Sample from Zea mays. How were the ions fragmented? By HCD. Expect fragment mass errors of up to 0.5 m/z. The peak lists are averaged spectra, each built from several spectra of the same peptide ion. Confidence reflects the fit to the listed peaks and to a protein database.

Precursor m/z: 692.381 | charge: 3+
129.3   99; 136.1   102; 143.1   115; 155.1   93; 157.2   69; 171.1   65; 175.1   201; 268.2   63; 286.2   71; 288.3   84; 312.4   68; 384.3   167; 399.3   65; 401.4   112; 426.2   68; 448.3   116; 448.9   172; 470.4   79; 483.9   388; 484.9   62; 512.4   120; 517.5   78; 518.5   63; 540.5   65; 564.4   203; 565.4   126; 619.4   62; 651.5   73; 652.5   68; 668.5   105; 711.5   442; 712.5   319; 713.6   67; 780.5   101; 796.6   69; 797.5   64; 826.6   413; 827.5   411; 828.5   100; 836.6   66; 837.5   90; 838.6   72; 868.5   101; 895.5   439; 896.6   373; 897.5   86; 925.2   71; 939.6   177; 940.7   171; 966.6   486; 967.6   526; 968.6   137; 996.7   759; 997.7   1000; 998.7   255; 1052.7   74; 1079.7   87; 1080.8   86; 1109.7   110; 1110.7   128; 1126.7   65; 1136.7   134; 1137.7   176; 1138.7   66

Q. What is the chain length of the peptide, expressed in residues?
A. 18 residues long.

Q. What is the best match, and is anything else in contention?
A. VQRPGIEDAIGLDFYLLR
Confidence: 0.99

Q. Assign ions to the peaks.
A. 175.1 -> y1 | 288.3 -> y2 | 401.4 -> y3 | 564.4 -> y4 | 711.5 -> y5 | 826.6 -> y6 | 939.6 -> y7 | 470.4 -> y7 2+ | 996.7 -> y8 | 1109.7 -> y9 | 384.3 -> b3 | 651.5 -> b6 | 780.5 -> b7 | 895.5 -> b8 | 448.3 -> b8 2+ | 966.6 -> b9 | 483.9 -> b9 2+ | 1079.7 -> b10 | 540.5 -> b10 2+ | 1136.7 -> b11 | 157.2 -> y1-H2O | 136.1 -> Imm-Y

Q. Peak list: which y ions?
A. y1, y2, y3, y4, y5, y6, y7, y8 and y9.

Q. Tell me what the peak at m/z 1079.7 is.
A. m/z 1079.7 is due to b10, that is, the first 10 residues (VQRPGIEDAI), charge 1+.

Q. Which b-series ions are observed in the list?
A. b3, b6, b7, b8, b9, b10 and b11.